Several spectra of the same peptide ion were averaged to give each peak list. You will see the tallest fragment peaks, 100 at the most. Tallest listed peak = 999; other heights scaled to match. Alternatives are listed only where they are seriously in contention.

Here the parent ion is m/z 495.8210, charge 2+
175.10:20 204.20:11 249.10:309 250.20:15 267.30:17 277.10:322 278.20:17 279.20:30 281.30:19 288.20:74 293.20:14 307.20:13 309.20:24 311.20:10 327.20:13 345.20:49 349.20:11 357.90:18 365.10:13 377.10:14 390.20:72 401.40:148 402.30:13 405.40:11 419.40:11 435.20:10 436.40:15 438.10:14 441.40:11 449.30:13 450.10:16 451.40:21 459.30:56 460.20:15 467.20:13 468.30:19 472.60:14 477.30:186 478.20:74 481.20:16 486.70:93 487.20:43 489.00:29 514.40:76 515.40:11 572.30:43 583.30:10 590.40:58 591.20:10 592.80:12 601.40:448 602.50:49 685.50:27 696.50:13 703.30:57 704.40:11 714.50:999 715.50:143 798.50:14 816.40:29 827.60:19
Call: YLISLLLR - 99%
Modifications: none
Elemental formula: C48H83N11O11
Source protein: Actin-related protein 2 (arp2, Q9UUJ1)
Location: 188-195
Taxon: Schizosaccharomyces pombe
Order not fixed by the main ion series: Y1-L2
Fragment assignments:
ion	m/z
a2	249.10
b2	277.10
y2	288.20
b3	390.20
y3	401.40
y3 isotope	402.30
b4-H2O	459.30
b4-H2O isotope	460.20
b4	477.30
b4 isotope	478.20
prec-H2O^2+	486.70
y4	514.40
y4 isotope	515.40
b5-H2O	572.30
b5	590.40
y5	601.40
y5 isotope	602.50
b6-H2O	685.50
b6	703.30
b6 isotope	704.40
y6	714.50
y6 isotope	715.50
b7	816.40

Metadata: Species sampled: Schizosaccharomyces pombe. Ions fragmented via CID. Fragment m/z values are accurate only to about 0.5.